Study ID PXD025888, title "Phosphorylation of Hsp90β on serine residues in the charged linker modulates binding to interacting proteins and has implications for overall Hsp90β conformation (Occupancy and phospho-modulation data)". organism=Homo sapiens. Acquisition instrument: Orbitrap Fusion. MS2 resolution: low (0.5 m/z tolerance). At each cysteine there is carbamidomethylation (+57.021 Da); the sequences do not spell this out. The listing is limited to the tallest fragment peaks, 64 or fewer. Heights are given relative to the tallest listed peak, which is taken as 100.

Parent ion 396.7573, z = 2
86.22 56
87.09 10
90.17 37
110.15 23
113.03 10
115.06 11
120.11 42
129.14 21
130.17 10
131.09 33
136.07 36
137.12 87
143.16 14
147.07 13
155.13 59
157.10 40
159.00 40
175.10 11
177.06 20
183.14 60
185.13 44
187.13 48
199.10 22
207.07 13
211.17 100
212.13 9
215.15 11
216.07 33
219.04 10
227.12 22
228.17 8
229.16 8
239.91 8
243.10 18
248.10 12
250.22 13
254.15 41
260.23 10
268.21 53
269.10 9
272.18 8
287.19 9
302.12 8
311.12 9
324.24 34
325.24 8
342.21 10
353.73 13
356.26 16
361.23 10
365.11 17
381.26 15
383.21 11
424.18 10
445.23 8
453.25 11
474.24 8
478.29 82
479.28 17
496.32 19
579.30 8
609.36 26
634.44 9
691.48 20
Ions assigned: y1 155.13, y2 268.21, y3 381.26, y4 478.29, y4(2+) 239.91, y6 634.44, y7 691.48, b2 159.00, b3 216.07, y1-H2O 137.12, y2-H2O 250.22, a2 131.09, imm L/I 86.22, y4 iso1 479.28
Candidate peptides:
#1 TGGVPLIK(+8.01) - confident, 98%
Mods: a heavy SILAC label on K8; Theoretical neutral mass: 791.4996 Da; Intensity explained: 35%; Bond coverage: 7 of 7; Precursor neutral mass: 791.500 Da; Residues the ladder does not order: none